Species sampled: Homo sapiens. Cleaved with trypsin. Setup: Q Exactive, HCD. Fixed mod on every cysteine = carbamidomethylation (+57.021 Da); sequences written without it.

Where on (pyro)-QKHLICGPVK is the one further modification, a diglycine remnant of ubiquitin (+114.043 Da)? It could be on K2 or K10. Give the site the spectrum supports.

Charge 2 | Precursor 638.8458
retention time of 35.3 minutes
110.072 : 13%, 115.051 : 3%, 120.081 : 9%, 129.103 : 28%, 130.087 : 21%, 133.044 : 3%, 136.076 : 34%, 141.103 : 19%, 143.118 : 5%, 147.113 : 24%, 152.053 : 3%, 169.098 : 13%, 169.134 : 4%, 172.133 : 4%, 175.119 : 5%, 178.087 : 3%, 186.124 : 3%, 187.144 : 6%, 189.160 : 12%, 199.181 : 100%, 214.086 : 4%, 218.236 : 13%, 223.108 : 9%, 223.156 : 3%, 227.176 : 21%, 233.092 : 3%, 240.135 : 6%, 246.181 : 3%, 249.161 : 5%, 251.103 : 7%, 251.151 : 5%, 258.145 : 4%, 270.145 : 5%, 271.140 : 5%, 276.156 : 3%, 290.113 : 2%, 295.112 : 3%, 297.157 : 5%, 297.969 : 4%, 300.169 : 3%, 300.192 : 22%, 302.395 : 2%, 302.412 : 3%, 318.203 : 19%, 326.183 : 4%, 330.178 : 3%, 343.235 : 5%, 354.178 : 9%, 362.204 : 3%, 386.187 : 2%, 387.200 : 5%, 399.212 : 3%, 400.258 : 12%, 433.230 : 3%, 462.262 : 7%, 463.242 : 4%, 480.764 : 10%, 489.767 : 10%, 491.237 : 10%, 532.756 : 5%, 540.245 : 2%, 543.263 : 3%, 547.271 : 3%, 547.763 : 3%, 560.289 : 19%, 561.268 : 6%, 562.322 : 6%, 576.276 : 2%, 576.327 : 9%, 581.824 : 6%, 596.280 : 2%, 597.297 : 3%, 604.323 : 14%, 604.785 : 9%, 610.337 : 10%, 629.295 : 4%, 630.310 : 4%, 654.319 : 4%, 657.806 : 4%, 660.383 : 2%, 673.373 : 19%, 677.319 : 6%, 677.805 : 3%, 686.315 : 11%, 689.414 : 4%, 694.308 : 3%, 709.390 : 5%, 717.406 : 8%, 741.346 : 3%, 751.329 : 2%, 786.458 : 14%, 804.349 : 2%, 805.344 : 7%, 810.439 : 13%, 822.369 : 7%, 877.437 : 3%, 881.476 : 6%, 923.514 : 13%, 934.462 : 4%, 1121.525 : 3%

Checked against y1 at 147.113, y5 at 560.289 and y6 at 673.373: K2 fits, no fit for K10. Position of the modification: K2. Written out: (pyro)-QK(gg)HLICGPVK.

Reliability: confident, 99%
Fragment ions: imm H at 110.072, y1-H2O at 129.103, y1-NH3 at 130.087, imm C(cam) at 133.044, y1 at 147.113, y2 at 246.181, a2 at 326.183, y3 at 343.235, b2 at 354.178, y4 at 400.258, y8 2+ at 462.262, a3 at 463.242, b3 at 491.237, y5-NH3 at 543.263, y5 at 560.289, a4 at 576.327, b4 at 604.323, y6 at 673.373, a5 at 689.414, b5 at 717.406, y7 at 786.458, b6 at 877.437, y8 at 923.514, b7 at 934.462